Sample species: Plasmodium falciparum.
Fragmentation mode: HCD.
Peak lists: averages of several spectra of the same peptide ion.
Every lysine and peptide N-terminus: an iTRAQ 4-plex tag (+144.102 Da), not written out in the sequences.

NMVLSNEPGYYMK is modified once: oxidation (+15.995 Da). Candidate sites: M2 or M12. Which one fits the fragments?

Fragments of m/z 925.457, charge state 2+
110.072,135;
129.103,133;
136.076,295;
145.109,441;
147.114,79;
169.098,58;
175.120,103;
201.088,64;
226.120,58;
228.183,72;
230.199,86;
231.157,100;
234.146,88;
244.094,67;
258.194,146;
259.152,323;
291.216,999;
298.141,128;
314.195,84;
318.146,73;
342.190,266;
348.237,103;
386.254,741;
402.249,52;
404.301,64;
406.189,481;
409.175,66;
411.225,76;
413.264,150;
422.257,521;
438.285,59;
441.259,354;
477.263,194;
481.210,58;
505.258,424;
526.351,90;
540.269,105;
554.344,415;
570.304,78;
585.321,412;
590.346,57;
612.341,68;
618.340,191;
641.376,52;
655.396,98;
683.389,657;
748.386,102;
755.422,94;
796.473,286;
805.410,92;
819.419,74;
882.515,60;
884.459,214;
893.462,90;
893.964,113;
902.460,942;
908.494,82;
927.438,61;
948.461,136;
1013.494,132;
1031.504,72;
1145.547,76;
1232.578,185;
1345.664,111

b2 at 406.189, y2 at 422.257 and y6 at 902.460 will fit M2 but will not fit M12. The modification is on M2: NM[+15.9949]VLSNEPGYYMK.

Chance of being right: 0.99
Interpreted peaks:
m/z 136.076: imm. Y
m/z 145.109: intact tag
m/z 231.157: a1
m/z 244.094: NE internal
m/z 259.152: b1
m/z 291.216: y1
m/z 318.146: PGY internal
m/z 342.190: b2-CH4SO
m/z 406.189: b2
m/z 422.257: y2
m/z 441.259: b3-CH4SO
m/z 477.263: a3
m/z 481.210: PGYY internal
m/z 505.258: b3
m/z 554.344: b4-CH4SO
m/z 585.321: y3
m/z 590.346: a4
m/z 618.340: b4
m/z 641.376: b5-CH4SO
m/z 748.386: y4
m/z 755.422: b6-CH4SO
m/z 805.410: y5
m/z 819.419: b6
m/z 884.459: b7-CH4SO
m/z 893.462: p-CH4SO^2
m/z 893.964: p-CH4SO^2 isotope
m/z 902.460: y6
m/z 948.461: b7
m/z 1013.494: y7-H2O
m/z 1031.504: y7
m/z 1145.547: y8
m/z 1232.578: y9
m/z 1345.664: y10